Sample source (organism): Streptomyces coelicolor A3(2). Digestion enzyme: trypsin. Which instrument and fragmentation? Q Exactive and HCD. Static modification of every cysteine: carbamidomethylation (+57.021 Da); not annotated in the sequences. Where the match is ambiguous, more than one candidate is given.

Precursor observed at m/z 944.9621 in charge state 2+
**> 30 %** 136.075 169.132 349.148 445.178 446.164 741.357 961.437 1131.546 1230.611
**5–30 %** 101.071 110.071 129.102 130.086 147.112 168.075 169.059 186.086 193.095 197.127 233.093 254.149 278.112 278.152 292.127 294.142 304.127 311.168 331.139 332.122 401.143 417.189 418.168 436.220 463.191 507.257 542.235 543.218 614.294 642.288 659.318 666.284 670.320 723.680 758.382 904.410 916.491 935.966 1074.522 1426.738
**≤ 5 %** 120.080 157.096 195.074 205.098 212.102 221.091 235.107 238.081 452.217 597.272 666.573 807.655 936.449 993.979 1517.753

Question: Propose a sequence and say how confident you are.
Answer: QGYNPVVGIGYAYASAMK
How sure: 99%

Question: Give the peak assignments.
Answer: 136.075 [imm Y] | 1131.546 [y11] | 961.437 [y9] | 169.132 [int PV-CO] | 446.164 [b4-NH3] | 349.148 [b3] | 1230.611 [y12] | 445.178 [b4-H2O] | 741.357 [y7] | 1426.738 [y14] | 197.127 [int PV] | 507.257 [y5] | 186.086 [b2] | 168.075 [b2-H2O] | 436.220 [y4] | 278.112 [int YN] | 332.122 [b3-NH3] | 463.191 [b4] | 670.320 [y6] | 129.102 [y1-H2O] | 543.218 [b5-NH3] | 642.288 [b6-NH3] | 147.112 [y1] | 278.152 [y2] | 193.095 [int GY-CO] | 130.086 [y1-NH3] | 542.235 [b5-H2O] | 292.127 [int GYA] | 169.059 [b2-NH3] | 1074.522 [y10] | 331.139 [b3-H2O] | 101.071 [a1] | 311.168 [int NPV] | 758.382 [b7] | 935.966 [parent-H2O++] | 904.410 [y8] | 659.318 [b6] | 936.449 [parent-NH3++] | 157.096 [int VG] | 221.091 [int GY] | 212.102 [int NP] | 235.107 [int YA]

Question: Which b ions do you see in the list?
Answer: b2, b3, b4, b6 and b7.

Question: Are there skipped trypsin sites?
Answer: Zero missed sites.

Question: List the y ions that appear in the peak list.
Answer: y1, y2, y4, y5, y6, y7, y8, y9, y10, y11, y12 and y14.